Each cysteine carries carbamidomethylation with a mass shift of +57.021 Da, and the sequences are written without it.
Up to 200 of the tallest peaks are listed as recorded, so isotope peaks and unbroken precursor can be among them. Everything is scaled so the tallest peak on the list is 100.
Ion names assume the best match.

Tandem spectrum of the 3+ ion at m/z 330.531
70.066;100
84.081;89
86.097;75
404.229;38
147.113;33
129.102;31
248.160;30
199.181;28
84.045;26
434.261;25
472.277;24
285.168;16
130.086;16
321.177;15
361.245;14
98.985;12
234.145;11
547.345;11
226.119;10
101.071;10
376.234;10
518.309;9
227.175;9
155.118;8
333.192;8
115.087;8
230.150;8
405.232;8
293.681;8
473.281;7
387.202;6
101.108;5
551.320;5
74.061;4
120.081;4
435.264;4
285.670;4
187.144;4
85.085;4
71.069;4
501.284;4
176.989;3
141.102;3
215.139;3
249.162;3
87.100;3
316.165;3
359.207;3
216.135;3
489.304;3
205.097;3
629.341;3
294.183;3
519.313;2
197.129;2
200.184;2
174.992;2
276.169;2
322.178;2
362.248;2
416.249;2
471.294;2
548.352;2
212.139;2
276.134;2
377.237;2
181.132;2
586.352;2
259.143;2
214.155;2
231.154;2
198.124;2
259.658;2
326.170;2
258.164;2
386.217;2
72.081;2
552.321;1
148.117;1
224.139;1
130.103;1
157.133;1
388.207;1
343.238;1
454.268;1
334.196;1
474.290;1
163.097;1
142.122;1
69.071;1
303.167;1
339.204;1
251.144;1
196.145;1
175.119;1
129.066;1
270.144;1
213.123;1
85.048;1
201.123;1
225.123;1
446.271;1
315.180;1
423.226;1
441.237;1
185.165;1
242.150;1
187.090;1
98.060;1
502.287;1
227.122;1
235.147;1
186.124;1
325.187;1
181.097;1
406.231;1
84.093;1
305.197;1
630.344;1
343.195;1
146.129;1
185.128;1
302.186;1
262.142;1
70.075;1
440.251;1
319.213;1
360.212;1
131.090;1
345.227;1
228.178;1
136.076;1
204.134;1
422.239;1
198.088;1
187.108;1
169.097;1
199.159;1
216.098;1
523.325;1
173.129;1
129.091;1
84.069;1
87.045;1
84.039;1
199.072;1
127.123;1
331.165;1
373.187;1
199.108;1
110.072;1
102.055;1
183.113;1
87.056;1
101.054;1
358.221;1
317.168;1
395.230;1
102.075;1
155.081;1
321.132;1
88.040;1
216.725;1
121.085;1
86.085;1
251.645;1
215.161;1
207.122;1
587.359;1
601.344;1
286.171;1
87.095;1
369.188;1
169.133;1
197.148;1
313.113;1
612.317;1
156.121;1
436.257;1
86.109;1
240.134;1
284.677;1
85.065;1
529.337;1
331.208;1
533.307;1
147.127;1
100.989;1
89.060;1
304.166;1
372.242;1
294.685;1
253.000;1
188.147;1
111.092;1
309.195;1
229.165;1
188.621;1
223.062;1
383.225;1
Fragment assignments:
147.113 y1 +K
74.061 y1 2+
248.160 y2 +T
361.245 y3 +I
489.304 y4 +Q
586.352 y5 +P
293.681 y5 2+
276.169 b2 +KF
333.192 b3 +G
404.229 b4 +A
501.284 b5 +P
251.144 b5 2+
629.341 b6 +Q
422.239 b8 2+ +IT
129.102 y1-H2O
130.086 y1-NH3
230.150 y2-H2O
343.238 y3-H2O
471.294 y4-H2O
472.277 y4-NH3
284.677 y5-H2O 2+
285.168 y5-NH3 2+
258.164 b2-H2O
259.143 b2-NH3
316.165 b3-NH3
386.217 b4-H2O
387.202 b4-NH3
612.317 b6-NH3
101.108 a1
305.197 a3
376.234 a4
601.344 a6
129.066 int GA
141.102 int AP-CO
169.097 int AP
187.144 int IT-CO
197.129 int IT-H2O
198.124 int PQ-CO
205.097 int FG
214.155 int QI-CO
215.139 int IT
226.119 int PQ
242.150 int QI
276.134 int FGA
325.187 int QIT-H2O
339.204 int PQI
343.195 int QIT
373.187 int FGAP
440.251 int PQIT
70.066 imm. P
84.045 imm. Q-NH3
84.081 imm. K-NH3
86.097 imm. L/I
101.071 imm. Q
120.081 imm. F
71.069 imm. P iso1
102.075 imm. Q iso1
121.085 imm. F iso1
131.090 y1-NH3 iso1
148.117 y1 iso1
188.147 int IT-CO iso1
215.161 int QI-CO iso1
227.122 int PQ iso1
231.154 y2-H2O iso1
249.162 y2 iso1
251.645 b5 2+ iso1
285.670 y5-NH3 2+ iso1
286.171 y5-NH3 2+ iso2
294.183 y5 2+ iso1
294.685 y5 2+ iso2
317.168 b3-NH3 iso1
334.196 b3 iso1
362.248 y3 iso1
377.237 a4 iso1
388.207 b4-NH3 iso1
405.232 b4 iso1
406.231 b4 iso2
473.281 y4-NH3 iso1
502.287 b5 iso1
587.359 y5 iso1
630.344 b6 iso1
Candidates: {"KFGAPQITK": "high, 99%"}
Mods: none; Chemical formula: C46H76N12O12; Bonds covered: 7 of 8; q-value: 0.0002; Protein: Chaperonin GroEL (groL, D8DZI6)

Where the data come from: The sample was prepared from Segatella baroniae B14. Protein cleavage by trypsin. Mass spectrometer: Q Exactive HF. Fragmentation method: HCD.